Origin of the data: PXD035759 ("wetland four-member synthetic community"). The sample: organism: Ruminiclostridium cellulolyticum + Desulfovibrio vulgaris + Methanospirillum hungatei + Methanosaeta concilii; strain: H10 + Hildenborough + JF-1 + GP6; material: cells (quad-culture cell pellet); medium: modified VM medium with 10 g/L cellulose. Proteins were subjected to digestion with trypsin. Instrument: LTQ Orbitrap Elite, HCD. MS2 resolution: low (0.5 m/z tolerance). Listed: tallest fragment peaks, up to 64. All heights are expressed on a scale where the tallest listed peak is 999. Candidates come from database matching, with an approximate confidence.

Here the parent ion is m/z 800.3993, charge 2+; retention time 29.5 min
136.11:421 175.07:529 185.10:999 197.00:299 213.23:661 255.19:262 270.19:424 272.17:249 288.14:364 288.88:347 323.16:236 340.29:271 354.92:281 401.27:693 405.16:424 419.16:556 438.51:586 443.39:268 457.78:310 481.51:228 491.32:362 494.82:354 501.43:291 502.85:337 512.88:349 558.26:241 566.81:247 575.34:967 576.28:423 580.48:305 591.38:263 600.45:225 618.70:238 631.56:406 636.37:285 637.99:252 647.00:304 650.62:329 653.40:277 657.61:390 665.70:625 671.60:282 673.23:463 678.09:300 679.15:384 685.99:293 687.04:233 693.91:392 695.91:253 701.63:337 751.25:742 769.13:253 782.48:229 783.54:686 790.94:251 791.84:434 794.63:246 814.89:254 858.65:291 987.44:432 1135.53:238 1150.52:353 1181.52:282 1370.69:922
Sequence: VIGYYEANDRFPR (99%)
Share of listed intensity explained: 32%
Backbone bonds with an ion: 8 of 12
Taxon: Ruminiclostridium cellulolyticum
Neutral mass: 1598.784 Da
Residues the ladder does not order: V1-I2, A7-D9
Interpreted peaks:
- 136.11: imm(Y)
- 175.07: y1
- 185.10: a2
- 213.23: b2
- 255.19: y2-17
- 270.19: b3
- 272.17: y2
- 401.27: y3-18
- 419.16: y3
- 438.51: y7^2+
- 502.85: y8^2+
- 558.26: y4-17
- 575.34: y4
- 576.28: y4 isotope
- 591.38: b10^2+
- 1181.52: b10